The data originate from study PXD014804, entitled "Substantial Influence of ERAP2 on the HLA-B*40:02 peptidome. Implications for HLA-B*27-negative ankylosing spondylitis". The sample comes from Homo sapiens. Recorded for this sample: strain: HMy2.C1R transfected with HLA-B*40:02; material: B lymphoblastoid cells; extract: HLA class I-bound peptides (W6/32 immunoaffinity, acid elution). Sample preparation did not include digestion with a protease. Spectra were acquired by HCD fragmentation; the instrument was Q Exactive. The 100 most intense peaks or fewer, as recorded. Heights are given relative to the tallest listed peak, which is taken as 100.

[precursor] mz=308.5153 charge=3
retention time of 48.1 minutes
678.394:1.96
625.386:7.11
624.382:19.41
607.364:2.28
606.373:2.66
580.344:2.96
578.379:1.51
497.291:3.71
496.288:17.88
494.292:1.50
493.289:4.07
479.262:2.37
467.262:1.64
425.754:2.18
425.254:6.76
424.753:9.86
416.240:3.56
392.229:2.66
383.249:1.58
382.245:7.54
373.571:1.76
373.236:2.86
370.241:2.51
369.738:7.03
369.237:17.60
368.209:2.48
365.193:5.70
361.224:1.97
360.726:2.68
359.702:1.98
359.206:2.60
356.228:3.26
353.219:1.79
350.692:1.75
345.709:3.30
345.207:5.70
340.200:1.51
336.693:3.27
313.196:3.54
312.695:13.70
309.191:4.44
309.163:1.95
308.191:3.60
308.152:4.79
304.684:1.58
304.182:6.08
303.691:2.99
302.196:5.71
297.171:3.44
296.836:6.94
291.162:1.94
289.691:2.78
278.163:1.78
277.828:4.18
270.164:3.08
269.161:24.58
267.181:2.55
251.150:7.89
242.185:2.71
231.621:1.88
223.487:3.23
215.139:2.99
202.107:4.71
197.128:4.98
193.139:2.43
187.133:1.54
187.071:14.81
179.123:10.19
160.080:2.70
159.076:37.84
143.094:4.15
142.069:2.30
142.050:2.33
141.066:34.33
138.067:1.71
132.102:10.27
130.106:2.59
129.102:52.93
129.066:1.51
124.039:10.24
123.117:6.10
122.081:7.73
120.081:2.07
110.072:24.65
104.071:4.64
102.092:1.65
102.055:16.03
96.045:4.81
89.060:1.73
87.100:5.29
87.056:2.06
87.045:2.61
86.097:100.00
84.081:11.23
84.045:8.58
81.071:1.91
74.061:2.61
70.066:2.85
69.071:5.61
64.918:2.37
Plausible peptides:
#1 GEIKNIHL: 99%
Modifications: none; Chemical formula: C41H70N12O12; Calculated mass: 922.5236 Da; Neutral mass: 922.524 Da
Fragment matches:
| m/z | ion |
|---|---|
| 132.102 | y1 +L |
| 269.161 | y2 +H |
| 382.245 | y3 +I |
| 496.288 | y4 +N |
| 624.382 | y5 +K |
| 312.695 | y5++ |
| 369.237 | y6++ +I |
| 187.071 | b2 +GE |
| 251.150 | y2-H2O |
| 479.262 | y4-NH3 |
| 304.182 | y5-NH3++ |
| 360.726 | y6-NH3++ |
| 424.753 | y7-H2O++ |
| 159.076 | a2 |
| 242.185 | internal-IK |
| 356.228 | internal-IKN |
| 365.193 | internal-NIH |
| 493.289 | internal-KNIH |
| 84.045 | imm(E-H2O) |
| 84.081 | imm(K-NH3) |
| 86.097 | imm(L/I) |
| 87.056 | imm(N) |
| 102.055 | imm(E) |
| 110.072 | imm(H) |
| 87.100 | imm(L/I) isotope |
| 160.080 | a2 isotope |
| 270.164 | y2 isotope |
| 304.684 | y5-NH3++ isotope |
| 313.196 | y5++ isotope |
| 369.738 | y6++ isotope |
| 370.241 | y6++ 2nd isotope |
| 383.249 | y3 isotope |
| 425.254 | y7-H2O++ isotope |
| 425.754 | y7-H2O++ 2nd isotope |
| 494.292 | internal-KNIH isotope |
| 497.291 | y4 isotope |
| 625.386 | y5 isotope |